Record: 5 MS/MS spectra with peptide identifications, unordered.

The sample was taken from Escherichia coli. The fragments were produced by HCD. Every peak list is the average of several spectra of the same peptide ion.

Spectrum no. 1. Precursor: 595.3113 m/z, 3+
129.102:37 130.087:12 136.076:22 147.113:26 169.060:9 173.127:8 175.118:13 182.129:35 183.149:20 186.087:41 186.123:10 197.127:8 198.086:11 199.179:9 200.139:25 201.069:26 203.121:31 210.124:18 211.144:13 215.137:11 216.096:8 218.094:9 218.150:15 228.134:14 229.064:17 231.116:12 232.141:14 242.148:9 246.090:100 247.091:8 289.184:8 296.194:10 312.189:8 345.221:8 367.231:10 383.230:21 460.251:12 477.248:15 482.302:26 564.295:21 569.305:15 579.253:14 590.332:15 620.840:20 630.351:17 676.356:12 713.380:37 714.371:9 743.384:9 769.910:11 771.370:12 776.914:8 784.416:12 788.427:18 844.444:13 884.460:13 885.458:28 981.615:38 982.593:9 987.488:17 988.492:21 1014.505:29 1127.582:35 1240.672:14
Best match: MNIGQILETH(cam)LGMAAK (secure, 98%)
Marked peaks:
129.102 37 y(1)-H2O+
130.087 12 y(1)-NH3+
136.076 22 none
147.113 26 y(1)+
169.060 9 none
173.127 8 none
175.118 13 none
182.129 35 none
183.149 20 none
186.087 41 none
186.123 10 none
197.127 8 none
198.086 11 none
199.179 9 none
200.139 25 y(2)-H2O+
201.069 26 none
203.121 31 none
210.124 18 none
211.144 13 none
215.137 11 none
216.096 8 none
218.094 9 a(2)+
218.150 15 y(2)+
228.134 14 none
229.064 17 b(2)-NH3+
231.116 12 none
232.141 14 none
242.148 9 none
246.090 100 b(2)+
247.091 8 b(2)+ M+1
289.184 8 y(3)+
296.194 10 none
312.189 8 none
345.221 8 none
367.231 10 none
383.230 21 none
460.251 12 none
477.248 15 y(5)+
482.302 26 none
564.295 21 y(10)++
569.305 15 none
579.253 14 none
590.332 15 y(6)+
620.840 20 y(11)++
630.351 17 none
676.356 12 y(12)-NH3++
713.380 37 y(13)++
714.371 9 none
743.384 9 none
769.910 11 none
771.370 12 none
776.914 8 none
784.416 12 y(7)+
788.427 18 none
844.444 13 none
884.460 13 none
885.458 28 y(8)+
981.615 38 none
982.593 9 none
987.488 17 none
988.492 21 none
1014.505 29 y(9)+
1127.582 35 y(10)+
1240.672 14 y(11)+

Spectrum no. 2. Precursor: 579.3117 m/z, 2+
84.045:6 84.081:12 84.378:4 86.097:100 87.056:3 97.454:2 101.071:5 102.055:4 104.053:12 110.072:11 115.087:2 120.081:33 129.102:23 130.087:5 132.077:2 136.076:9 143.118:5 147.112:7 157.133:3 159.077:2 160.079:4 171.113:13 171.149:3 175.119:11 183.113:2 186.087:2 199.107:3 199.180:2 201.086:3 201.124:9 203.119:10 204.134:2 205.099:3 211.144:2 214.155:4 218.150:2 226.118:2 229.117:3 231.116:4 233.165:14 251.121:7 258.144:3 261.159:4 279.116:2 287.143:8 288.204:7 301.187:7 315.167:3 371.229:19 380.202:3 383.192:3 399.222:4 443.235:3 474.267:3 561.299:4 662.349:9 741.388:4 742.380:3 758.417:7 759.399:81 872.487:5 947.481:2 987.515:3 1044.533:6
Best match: LGDLPTSGQ(deam)IR (secure, 99%)
Marked peaks:
84.045 6 none
84.081 12 none
84.378 4 none
86.097 100 immonium L/I
87.056 3 none
97.454 2 none
101.071 5 none
102.055 4 none
104.053 12 none
110.072 11 none
115.087 2 none
120.081 33 none
129.102 23 none
130.087 5 none
132.077 2 none
136.076 9 none
143.118 5 a(2)+
147.112 7 none
157.133 3 none
159.077 2 none
160.079 4 none
171.113 13 b(2)+
171.149 3 none
175.119 11 y(1)+
183.113 2 none
186.087 2 none
199.107 3 internal PT
199.180 2 none
201.086 3 none
201.124 9 internal DL-CO
203.119 10 none
204.134 2 none
205.099 3 none
211.144 2 internal LP
214.155 4 none
218.150 2 none
226.118 2 none
229.117 3 internal DL
231.116 4 none
233.165 14 none
251.121 7 none
258.144 3 a(3)+
261.159 4 none
279.116 2 none
287.143 8 none
288.204 7 y(2)+
301.187 7 none
315.167 3 none
371.229 19 a(4)+
380.202 3 y(7)++
383.192 3 internal GDLP
399.222 4 b(4)+
443.235 3 none
474.267 3 y(4)+
561.299 4 y(5)+
662.349 9 y(6)+
741.388 4 none
742.380 3 y(7)-NH3+
758.417 7 none
759.399 81 y(7)+
872.487 5 y(8)+
947.481 2 none
987.515 3 y(9)+
1044.533 6 y(10)+

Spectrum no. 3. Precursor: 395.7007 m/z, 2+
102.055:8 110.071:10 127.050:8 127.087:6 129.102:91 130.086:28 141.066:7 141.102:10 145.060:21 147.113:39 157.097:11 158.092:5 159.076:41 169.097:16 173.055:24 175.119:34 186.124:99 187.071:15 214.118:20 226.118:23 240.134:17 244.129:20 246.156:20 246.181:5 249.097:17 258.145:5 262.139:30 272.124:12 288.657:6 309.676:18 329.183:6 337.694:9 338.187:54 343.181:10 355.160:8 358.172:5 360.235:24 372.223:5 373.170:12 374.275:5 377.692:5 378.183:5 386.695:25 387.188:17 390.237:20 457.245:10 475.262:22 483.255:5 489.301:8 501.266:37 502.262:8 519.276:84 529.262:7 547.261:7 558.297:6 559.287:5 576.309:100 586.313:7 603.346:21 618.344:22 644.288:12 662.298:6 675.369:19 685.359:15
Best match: DGVEKDK (secure, 99%)
Marked peaks:
102.055 8 immonium E
110.071 10 none
127.050 8 none
127.087 6 none
129.102 91 y(1)-H2O+
130.086 28 y(1)-NH3+
141.066 7 none
141.102 10 none
145.060 21 a(2)+
147.113 39 y(1)+
157.097 11 none
158.092 5 none
159.076 41 none
169.097 16 none
173.055 24 b(2)+
175.119 34 none
186.124 99 none
187.071 15 none
214.118 20 none
226.118 23 none
240.134 17 none
244.129 20 a(3)+
246.156 20 none
246.181 5 none
249.097 17 none
258.145 5 none
262.139 30 y(2)+
272.124 12 b(3)+
288.657 6 none
309.676 18 y(5)++
329.183 6 y(6)-H2O++
337.694 9 none
338.187 54 y(6)++
343.181 10 none
355.160 8 internal EKD-H2O
358.172 5 none
360.235 24 none
372.223 5 y(3)-H2O+
373.170 12 internal EKD
374.275 5 none
377.692 5 none
378.183 5 none
386.695 25 parent-H2O++
387.188 17 parent-NH3++
390.237 20 y(3)+
457.245 10 none
475.262 22 none
483.255 5 none
489.301 8 none
501.266 37 y(4)-H2O+
502.262 8 y(4)-H2O+ M+1
519.276 84 y(4)+
529.262 7 b(5)+
547.261 7 none
558.297 6 none
559.287 5 none
576.309 100 none
586.313 7 none
603.346 21 none
618.344 22 y(5)+
644.288 12 b(6)+
662.298 6 none
675.369 19 y(6)+
685.359 15 none

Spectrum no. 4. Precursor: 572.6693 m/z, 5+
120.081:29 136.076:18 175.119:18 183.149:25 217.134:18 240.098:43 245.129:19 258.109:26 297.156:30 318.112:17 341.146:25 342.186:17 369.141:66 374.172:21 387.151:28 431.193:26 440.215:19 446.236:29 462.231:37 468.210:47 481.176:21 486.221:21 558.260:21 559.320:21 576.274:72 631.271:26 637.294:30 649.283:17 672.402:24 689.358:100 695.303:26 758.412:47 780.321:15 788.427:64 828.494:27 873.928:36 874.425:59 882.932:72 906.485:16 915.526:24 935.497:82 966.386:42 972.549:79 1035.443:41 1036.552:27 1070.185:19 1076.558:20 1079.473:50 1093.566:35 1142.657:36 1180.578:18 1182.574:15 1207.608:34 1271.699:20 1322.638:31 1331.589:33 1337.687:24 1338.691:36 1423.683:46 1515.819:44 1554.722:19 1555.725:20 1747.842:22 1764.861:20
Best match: EQEVYMGEIPLM(ox)TDNGTFVINGTER (probable, 85%); or EQEVYM(ox)GEIPLMTDNGTFVINGTER (outside chance, 10%)
Localization is not certain.
Marked peaks for the leading candidate:
120.081 29 immonium F
136.076 18 immonium Y
175.119 18 y(1)+
183.149 25 none
217.134 18 none
240.098 43 b(2)-H2O+
245.129 19 none
258.109 26 b(2)+
297.156 30 none
318.112 17 internal MGE
341.146 25 none
342.186 17 none
369.141 66 b(3)-H2O+
374.172 21 none
387.151 28 b(3)+
431.193 26 internal MGEI
440.215 19 none
446.236 29 none
462.231 37 y(4)+
468.210 47 b(4)-H2O+
481.176 21 internal YMGE
486.221 21 b(4)+
558.260 21 y(5)-H2O+
559.320 21 none
576.274 72 y(5)+
631.271 26 b(5)-H2O+
637.294 30 none
649.283 17 b(5)+
672.402 24 none
689.358 100 y(6)+
695.303 26 none
758.412 47 none
780.321 15 b(6)+
788.427 64 y(7)+
828.494 27 none
873.928 36 none
874.425 59 none
882.932 72 none
906.485 16 none
915.526 24 none
935.497 82 y(8)+
966.386 42 b(8)+
972.549 79 none
1035.443 41 none
1036.552 27 y(9)+
1070.185 19 none
1076.558 20 none
1079.473 50 b(9)+
1093.566 35 y(10)+
1142.657 36 none
1180.578 18 none
1182.574 15 none
1207.608 34 y(11)+
1271.699 20 none
1322.638 31 y(12)+
1331.589 33 none
1337.687 24 none
1338.691 36 none
1423.683 46 y(13)+
1515.819 44 none
1554.722 19 none
1555.725 20 none
1747.842 22 none
1764.861 20 none

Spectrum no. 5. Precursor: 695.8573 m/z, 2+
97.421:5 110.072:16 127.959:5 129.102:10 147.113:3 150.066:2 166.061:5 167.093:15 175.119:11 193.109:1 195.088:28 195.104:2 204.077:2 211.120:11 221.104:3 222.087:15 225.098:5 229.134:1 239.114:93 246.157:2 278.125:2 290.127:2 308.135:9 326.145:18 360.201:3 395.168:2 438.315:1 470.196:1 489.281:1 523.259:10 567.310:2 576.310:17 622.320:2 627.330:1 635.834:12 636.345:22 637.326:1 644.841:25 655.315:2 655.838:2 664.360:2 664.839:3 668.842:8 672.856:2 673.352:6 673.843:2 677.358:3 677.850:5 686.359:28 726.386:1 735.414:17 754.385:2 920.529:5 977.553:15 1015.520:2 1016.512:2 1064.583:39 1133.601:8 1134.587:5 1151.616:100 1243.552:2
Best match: THSSGK(cm)VLYNAR (secure, 99%)
Marked peaks:
97.421 5 none
110.072 16 immonium H
127.959 5 none
129.102 10 none
147.113 3 none
150.066 2 none
166.061 5 none
167.093 15 none
175.119 11 y(1)+
193.109 1 none
195.088 28 none
195.104 2 none
204.077 2 none
211.120 11 a(2)+
221.104 3 b(2)-H2O+
222.087 15 none
225.098 5 none
229.134 1 none
239.114 93 b(2)+
246.157 2 y(2)+
278.125 2 none
290.127 2 none
308.135 9 b(3)-H2O+
326.145 18 b(3)+
360.201 3 y(3)+
395.168 2 b(4)-H2O+
438.315 1 none
470.196 1 b(5)+
489.281 1 none
523.259 10 y(4)+
567.310 2 none
576.310 17 none
622.320 2 none
627.330 1 none
635.834 12 none
636.345 22 y(5)+
637.326 1 none
644.841 25 none
655.315 2 none
655.838 2 none
664.360 2 none
664.839 3 none
668.842 8 none
672.856 2 none
673.352 6 none
673.843 2 none
677.358 3 none
677.850 5 none
686.359 28 none
726.386 1 none
735.414 17 y(6)+
754.385 2 none
920.529 5 none
977.553 15 none
1015.520 2 none
1016.512 2 none
1064.583 39 none
1133.601 8 none
1134.587 5 y(10)-H2O+
1151.616 100 none
1243.552 2 none